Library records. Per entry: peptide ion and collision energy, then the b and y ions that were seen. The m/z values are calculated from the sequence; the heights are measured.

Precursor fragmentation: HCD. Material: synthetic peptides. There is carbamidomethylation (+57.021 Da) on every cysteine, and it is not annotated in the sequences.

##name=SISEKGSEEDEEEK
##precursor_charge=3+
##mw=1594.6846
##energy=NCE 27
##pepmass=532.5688
# m/z (Th)	I	label
201.123	9	b2
276.155	2	y2
534.241	1	y4
590.254	7	y10 2+
649.268	2	y5
654.776	2	y11 2+
698.292	100	y12 2+
754.834	1	y13 2+
778.310	2	y6
1051.406	4	y9

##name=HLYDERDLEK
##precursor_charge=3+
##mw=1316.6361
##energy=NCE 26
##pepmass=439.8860
# m/z (Th)	I	label
147.113	16	y1
251.150	27	b2
276.155	1	y2
330.687	4	y5 2+
389.239	5	y3
395.209	100	y6 2+
414.214	3	b3
465.209	14	b7 2+
504.266	2	y4
521.751	11	b8 2+
529.241	46	b4
534.254	17	y8 2+
586.273	28	b9 2+
590.796	22	y9 2+
904.437	2	y7

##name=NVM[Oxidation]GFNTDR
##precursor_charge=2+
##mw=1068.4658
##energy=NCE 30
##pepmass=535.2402
# m/z (Th)	I	label
175.119	13	y1
214.119	24	b2
290.146	3	y2
361.154	12	b3
391.194	7	y3
428.685	18	y7 2+
478.219	10	y8 2+
505.237	21	y4
652.305	15	y5
709.326	97	y6
856.362	100	y7

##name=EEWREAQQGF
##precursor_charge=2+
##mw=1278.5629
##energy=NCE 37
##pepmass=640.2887
# m/z (Th)	I	label
166.086	100	y1
223.108	45	y2
259.092	10	b2
351.166	5	y3
445.172	3	b3
601.273	18	b4
730.315	19	b5
801.353	37	b6
835.406	10	y7
929.411	63	b7
1021.485	18	y8
1057.470	12	b8
1114.491	7	b9

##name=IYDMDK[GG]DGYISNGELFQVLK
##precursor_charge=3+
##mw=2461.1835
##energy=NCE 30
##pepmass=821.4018
# m/z (Th)	I	label
147.113	20	y1
260.197	24	y2
277.155	36	b2
359.265	19	y3
392.182	40	b3
487.324	22	y4
523.222	2	b4
524.295	3	y9 2+
608.253	3	b9 2+
634.392	36	y5
638.249	8	b5
747.476	40	y6
858.365	3	b14 2+
876.519	15	y7
880.387	6	b6
912.978	8	y15 2+
933.540	53	y8
970.492	8	y16 2+
995.414	8	b7
1036.012	5	y17 2+
1047.583	37	y9
1052.435	16	b8
1093.525	10	y18 2+
1134.615	100	y10
1175.057	7	y19 2+
1215.499	31	b9
1247.699	24	y11
1328.583	6	b10
1410.763	3	y12
1467.784	9	y13
1582.811	6	y14